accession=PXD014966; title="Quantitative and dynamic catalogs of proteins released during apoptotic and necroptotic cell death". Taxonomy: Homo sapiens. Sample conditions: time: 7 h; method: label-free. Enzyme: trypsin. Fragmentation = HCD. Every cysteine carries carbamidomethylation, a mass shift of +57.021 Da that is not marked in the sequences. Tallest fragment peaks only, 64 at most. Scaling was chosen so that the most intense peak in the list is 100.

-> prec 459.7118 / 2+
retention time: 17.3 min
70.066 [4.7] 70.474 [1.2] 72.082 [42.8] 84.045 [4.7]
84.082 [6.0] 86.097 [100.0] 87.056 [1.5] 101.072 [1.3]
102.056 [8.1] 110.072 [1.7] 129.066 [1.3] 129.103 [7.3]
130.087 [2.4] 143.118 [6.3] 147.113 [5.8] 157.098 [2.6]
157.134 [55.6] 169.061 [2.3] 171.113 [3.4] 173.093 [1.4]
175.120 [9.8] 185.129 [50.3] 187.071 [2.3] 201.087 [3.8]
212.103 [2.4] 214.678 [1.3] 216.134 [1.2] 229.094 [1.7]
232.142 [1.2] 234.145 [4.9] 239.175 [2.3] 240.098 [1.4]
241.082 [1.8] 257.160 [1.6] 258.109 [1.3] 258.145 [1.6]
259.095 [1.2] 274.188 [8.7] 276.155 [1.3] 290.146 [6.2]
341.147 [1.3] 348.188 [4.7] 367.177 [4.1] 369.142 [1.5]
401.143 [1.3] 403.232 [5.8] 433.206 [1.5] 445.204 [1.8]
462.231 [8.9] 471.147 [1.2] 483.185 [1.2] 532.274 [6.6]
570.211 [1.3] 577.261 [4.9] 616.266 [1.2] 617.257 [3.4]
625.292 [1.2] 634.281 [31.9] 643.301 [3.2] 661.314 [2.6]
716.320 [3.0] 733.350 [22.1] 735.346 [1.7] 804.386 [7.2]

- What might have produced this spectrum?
  EGAEEIDR [confident, 99%]

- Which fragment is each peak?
  84.045 immonium E-18, 86.097 immonium L/I, 102.056 a1, 169.061 b2-18, 175.120 y1, 187.071 b2, 240.098 b3-18, 258.109 b3, 290.146 y2, 369.142 b4-18, 403.232 y3, 532.274 y4, 643.301 y5-18, 661.314 y5

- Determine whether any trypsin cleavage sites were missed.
  There are none.

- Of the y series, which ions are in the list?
  y1, y2, y3, y4 and y5.

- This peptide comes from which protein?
  Pre-mRNA-splicing factor 38B (PRPF38B, Q5VTL8), residues 246 to 253.